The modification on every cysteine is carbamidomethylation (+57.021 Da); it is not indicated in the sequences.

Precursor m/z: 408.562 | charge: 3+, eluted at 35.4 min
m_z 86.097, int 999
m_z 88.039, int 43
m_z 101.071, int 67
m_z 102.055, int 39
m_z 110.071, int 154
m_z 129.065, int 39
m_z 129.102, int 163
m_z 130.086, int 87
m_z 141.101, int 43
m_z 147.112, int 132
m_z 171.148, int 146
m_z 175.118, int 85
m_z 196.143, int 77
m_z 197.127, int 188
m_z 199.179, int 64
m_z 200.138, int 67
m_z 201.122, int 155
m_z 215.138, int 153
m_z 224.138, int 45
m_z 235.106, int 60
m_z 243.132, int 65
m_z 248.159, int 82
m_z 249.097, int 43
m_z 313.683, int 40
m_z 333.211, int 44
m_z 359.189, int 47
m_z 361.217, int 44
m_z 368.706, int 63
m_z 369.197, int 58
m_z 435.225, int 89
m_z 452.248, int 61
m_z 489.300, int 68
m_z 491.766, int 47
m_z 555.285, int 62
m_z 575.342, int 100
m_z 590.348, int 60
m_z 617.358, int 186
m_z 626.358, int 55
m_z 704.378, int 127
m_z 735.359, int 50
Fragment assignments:
imm(L/I): 86.097
imm(D): 88.039
a1: 101.071
imm(H): 110.071
y1-H2O: 129.102
y1-NH3: 130.086
y1: 147.112
b2-H2O: 224.138
y2: 248.159
y5^2: 313.683
y3-NH3: 359.189
y6-H2O^2: 368.706
y6-NH3^2: 369.197
y7^2: 435.225
b4-H2O: 452.248
y4: 489.300
y8^2: 491.766
y5: 626.358
Best candidate: QLLDQHLQTK (0.99)
Mods: none | Chemical formula: C53H90N16O17 | Monoisotopic mass: 1222.6670 Da | Cleavages seen: 6 of 9 | Protein: Myosin tail domain-containing protein (LOC115593208, A0A671VLB5) | Location: 1047-1056 | Neutral mass: 1222.664 Da | Order not fixed by the main ion series: Q1-L2, D4-Q5, L7-Q8

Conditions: The sample was sourced from Sparus aurata. Sample conditions: material: skin mucus; treatment: hypoxia. Digested with trypsin. MS instrument: Q Exactive.